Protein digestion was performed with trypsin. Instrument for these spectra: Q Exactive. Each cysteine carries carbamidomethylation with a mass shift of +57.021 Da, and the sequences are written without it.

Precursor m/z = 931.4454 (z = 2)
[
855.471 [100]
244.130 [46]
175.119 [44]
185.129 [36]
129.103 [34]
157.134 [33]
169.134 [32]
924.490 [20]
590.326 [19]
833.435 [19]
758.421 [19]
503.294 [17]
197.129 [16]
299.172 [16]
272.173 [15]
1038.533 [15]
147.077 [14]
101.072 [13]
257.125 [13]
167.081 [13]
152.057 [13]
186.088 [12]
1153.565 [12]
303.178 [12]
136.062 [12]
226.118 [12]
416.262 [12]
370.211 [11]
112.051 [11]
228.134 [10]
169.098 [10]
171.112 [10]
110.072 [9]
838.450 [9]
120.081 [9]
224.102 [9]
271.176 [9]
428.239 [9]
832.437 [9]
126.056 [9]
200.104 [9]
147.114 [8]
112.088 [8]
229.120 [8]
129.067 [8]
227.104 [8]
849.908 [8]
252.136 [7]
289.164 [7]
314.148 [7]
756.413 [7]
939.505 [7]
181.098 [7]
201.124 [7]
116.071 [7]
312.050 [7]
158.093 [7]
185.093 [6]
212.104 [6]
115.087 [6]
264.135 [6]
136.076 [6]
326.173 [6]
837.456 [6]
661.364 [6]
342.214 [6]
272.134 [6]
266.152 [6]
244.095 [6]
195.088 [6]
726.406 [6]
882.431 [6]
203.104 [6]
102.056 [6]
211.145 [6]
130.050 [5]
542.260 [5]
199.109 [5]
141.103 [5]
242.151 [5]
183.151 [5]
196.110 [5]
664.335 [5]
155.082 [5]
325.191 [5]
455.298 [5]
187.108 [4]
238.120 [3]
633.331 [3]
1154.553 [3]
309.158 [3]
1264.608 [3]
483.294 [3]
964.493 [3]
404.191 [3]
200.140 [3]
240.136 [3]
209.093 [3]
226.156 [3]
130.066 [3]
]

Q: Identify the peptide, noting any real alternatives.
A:
1. AILGGAQDNS[Phospho]PPASSLQR: 99%

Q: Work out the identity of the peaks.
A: imm. Q at 101.072; imm. R-NH3 at 112.088; a2 at 157.134; y1-NH3 at 158.093; y1 at 175.119; b2 at 185.129; int(GGA) at 186.088; int(LGG) at 228.134; int(GAQ) at 257.125; int(PPA) at 266.152; int(LGGA) at 299.172; y2 at 303.178; int(GGAQ) at 314.148; y3 at 416.262; a6 at 455.298; b6 at 483.294; y4 at 503.294; y5 at 590.326; y6 at 661.364; y7 at 758.421; y8-H2O at 837.456; y8-NH3 at 838.450; y8 at 855.471; y9-H3PO4 at 924.490; y10-H3PO4 at 1038.533; y11-H3PO4 at 1153.565

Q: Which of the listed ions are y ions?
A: y1, y2, y3, y4, y5, y6, y7 and y8.

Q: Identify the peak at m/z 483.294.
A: Peak at m/z 483.294, assigned b6: the first 6 residues (AILGGA), charge 1+.